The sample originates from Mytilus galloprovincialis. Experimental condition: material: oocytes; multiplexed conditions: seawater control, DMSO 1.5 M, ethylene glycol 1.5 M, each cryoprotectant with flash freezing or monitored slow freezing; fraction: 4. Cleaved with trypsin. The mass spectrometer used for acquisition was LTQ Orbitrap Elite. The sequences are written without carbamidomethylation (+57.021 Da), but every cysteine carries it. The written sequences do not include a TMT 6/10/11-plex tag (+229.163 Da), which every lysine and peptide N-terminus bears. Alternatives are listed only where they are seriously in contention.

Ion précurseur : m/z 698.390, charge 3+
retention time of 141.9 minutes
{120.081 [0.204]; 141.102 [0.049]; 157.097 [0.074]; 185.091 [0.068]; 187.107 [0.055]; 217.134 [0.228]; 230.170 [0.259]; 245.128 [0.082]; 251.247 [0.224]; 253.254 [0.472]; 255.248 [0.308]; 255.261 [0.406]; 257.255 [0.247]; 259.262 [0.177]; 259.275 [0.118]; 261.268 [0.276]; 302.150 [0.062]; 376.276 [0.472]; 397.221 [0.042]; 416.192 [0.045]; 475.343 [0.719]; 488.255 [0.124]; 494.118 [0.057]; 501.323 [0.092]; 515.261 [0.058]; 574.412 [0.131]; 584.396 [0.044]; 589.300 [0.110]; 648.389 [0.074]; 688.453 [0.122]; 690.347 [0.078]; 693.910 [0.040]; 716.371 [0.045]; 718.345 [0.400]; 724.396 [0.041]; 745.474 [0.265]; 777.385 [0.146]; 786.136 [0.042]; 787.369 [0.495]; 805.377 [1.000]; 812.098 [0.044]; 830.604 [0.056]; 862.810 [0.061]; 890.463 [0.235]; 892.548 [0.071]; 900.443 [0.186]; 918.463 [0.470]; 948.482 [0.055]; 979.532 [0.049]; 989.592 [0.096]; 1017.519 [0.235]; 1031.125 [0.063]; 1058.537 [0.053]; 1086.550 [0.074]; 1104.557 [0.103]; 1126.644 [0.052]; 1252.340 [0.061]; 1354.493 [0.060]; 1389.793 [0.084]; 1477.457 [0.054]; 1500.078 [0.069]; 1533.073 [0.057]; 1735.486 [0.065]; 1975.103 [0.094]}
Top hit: EETESLVSPFGNVVK
ID confidence: almost certain
Modifications: only the fixed ones; Molecular formula: C88[13C]8H155N19[15N]2O30; Bond coverage: 13 of 14; Protein's organism: Mytilus galloprovincialis; Neutral mass: 2092.148 Da; Residues whose order the peaks leave open: E1-E2
Peak identities:
m/z 120.081: F immonium
m/z 157.097: int SP-CO
m/z 185.091: int SP
m/z 187.107: int VS
m/z 217.134: int PF-CO
m/z 230.170: intact tag
m/z 245.128: int PF
m/z 302.150: int PFG
m/z 376.276: y(1)
m/z 416.192: int PFGN
m/z 475.343: y(2)
m/z 488.255: b(2)
m/z 515.261: int PFGNV
m/z 574.412: y(3)
m/z 589.300: b(3)
m/z 688.453: y(4)
m/z 690.347: a(4)
m/z 718.345: b(4)
m/z 745.474: y(5)
m/z 777.385: a(5)
m/z 787.369: b(5)-H2O
m/z 805.377: b(5)
m/z 890.463: a(6)
m/z 892.548: y(6)
m/z 900.443: b(6)-H2O
m/z 918.463: b(6)
m/z 989.592: y(7)
m/z 1017.519: b(7)
m/z 1086.550: b(8)-H2O
m/z 1104.557: b(8)